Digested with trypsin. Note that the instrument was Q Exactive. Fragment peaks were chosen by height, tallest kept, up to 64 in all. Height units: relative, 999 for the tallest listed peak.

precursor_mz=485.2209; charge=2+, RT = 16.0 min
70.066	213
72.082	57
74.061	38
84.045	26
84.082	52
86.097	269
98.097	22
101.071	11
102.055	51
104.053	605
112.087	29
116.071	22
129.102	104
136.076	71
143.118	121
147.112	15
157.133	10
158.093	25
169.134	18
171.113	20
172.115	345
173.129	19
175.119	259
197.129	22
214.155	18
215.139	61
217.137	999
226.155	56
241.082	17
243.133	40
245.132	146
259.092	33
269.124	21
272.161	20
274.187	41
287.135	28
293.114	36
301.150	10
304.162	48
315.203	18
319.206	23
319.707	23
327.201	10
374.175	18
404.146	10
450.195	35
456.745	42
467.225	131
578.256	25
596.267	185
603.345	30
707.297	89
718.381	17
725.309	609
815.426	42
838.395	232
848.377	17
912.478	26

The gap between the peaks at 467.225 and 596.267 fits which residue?
The gap comes to 129.042. The residue that fits is glutamate (E), residue mass 129.043.

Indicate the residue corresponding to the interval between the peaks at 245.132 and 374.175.
The observed gap, 129.043, agrees with the residue mass of glutamate (E), 129.043.

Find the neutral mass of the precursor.
968.427 Da, found by subtracting 1.00728 from the m/z and multiplying the difference by 2.

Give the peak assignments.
[(175.119, "y1 +R"), (304.162, "y2 +E"), (467.225, "y3 +Y"), (596.267, "y4 +E"), (725.309, "y5 +E"), (838.395, "y6 +L"), (245.132, "b2 +ML"), (374.175, "b3 +E"), (158.093, "y1-NH3"), (287.135, "y2-NH3"), (450.195, "y3-NH3"), (578.256, "y4-H2O"), (707.297, "y5-H2O"), (217.137, "a2"), (215.139, "LE-CO internal"), (241.082, "EE-H2O internal"), (243.133, "LE internal"), (259.092, "EE internal"), (293.114, "EY internal"), (84.045, "imm(E-H2O)"), (86.097, "imm(L/I)"), (102.055, "imm(E)"), (104.053, "imm(M)"), (112.087, "imm(R-NH3)"), (136.076, "imm(Y)")]

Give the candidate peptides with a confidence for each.
MLEEYER - 0.99